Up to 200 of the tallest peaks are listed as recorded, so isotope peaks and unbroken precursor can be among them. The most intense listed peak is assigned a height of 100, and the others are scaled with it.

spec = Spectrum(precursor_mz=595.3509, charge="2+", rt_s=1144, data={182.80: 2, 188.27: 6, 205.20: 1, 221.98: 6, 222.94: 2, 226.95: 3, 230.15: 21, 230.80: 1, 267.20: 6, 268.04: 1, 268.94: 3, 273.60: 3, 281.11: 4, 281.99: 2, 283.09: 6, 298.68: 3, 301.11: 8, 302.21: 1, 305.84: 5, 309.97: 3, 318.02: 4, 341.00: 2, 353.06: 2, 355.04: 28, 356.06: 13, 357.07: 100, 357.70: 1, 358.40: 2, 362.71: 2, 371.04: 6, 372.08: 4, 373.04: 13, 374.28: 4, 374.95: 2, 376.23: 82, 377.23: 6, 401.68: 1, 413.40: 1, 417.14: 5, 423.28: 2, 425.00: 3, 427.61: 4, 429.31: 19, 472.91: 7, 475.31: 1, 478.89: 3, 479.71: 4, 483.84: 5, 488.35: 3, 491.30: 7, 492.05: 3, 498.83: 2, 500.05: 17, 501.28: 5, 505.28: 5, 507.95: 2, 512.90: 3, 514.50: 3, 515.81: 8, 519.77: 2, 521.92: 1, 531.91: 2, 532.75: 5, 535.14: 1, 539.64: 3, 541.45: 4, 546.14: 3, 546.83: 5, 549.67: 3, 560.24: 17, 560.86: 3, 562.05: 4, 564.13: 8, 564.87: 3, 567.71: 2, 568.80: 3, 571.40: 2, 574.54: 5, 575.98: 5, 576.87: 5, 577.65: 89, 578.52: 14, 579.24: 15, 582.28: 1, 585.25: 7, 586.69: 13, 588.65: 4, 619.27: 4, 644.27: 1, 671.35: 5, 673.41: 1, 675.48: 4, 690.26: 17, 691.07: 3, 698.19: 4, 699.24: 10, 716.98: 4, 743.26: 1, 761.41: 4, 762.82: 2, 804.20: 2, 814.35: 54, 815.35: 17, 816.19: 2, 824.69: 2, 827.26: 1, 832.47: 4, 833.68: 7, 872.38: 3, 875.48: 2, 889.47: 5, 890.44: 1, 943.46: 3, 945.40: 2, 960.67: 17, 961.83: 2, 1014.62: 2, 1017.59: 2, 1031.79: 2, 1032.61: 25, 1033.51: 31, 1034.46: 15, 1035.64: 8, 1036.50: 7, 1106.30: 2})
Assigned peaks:
| m/z | ion |
|---|---|
| 376.23 | y_1+ +K(tmt) |
| 491.30 | y_2+ +D |
| 619.27 | y_3+ +Q |
| 690.26 | y_4+ +A |
| 761.41 | y_5+ +A |
| 889.47 | y_6+ +Q |
| 301.11 | b_1+ +(tmt)-A |
| 429.31 | b_2+ +Q |
| 500.05 | b_3+ +A |
| 571.40 | b_4+ +A |
| 699.24 | b_5+ +Q |
| 814.35 | b_6+ +D |
| 872.38 | y_6-NH3+ |
| 377.23 | y_1+ iso1 |
| 691.07 | y_4+ iso1 |
| 815.35 | b_6+ iso1 |
| 890.44 | y_6+ iso1 |
Best candidate: (tmt)-AQAAQDK(tmt), 0.98
Modified residues: a TMT 6/10/11-plex tag on the N-terminus and a TMT 6/10/11-plex tag on K7
Formula: C45[13C]8H90N12[15N]2O16
Monoisotopic mass: 1188.6868 Da
Mass error: +0.3 ppm
Cleavages seen: 6 of 6
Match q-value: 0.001
Organism: Homo sapiens
Order not shown by the fragments: none

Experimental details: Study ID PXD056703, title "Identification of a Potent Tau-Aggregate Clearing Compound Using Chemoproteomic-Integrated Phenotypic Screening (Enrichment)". The biological material was derived from Homo sapiens. The digesting enzyme was trypsin. Acquisition: CID on Orbitrap Fusion Lumos. MS2 resolution: low (0.5 m/z tolerance).